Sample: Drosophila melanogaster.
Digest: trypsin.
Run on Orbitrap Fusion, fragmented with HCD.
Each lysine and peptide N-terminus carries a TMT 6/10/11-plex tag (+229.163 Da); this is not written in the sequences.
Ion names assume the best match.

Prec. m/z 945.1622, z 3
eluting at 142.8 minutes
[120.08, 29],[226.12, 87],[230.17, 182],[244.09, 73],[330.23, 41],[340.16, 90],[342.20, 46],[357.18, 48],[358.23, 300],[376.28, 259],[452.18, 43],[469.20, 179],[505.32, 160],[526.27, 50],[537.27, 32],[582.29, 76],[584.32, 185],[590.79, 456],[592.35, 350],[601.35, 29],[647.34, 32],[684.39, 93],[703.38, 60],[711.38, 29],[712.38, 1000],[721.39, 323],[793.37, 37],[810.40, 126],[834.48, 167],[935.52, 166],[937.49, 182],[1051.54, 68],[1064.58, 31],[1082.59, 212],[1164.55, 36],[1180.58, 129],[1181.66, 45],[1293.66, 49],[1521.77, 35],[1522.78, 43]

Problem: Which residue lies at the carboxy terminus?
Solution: Residue: lysine (K).

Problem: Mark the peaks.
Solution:
- 376.28: y(1) +K
- 505.32: y(2) +E
- 592.35: y(3) +S
- 721.39: y(4) +E
- 834.48: y(5) +L
- 935.52: y(6) +T
- 1082.59: y(7) +F
- 1181.66: y(8) +V
- 358.23: b(1) +Q
- 584.32: b(3) +PE
- 712.38: b(4) +Q
- 937.49: b(6) +PQ
- 1051.54: b(7) +N
- 1180.58: b(8) +E
- 1293.66: b(9) +L
- 1521.77: b(11) +LD
- 703.38: y(4)-H2O
- 1064.58: y(7)-H2O
- 330.23: a(1)
- 684.39: a(4)
- 226.12: int QP
- 244.09: int NE
- 340.16: int PQN
- 342.20: int LLD
- 357.18: int NEL
- 469.20: int PQNE
- 582.29: int PQNEL
- 120.08: F immonium
- 230.17: whole tag
- 1522.78: b(11) M+1

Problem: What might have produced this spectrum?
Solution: QPEQPQNELLDMVFTLESEK (confidence 99%)

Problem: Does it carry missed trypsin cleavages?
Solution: No missed sites.

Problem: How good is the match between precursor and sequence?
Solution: Error in ppm: +0.9 (calculated m/z 945.1613).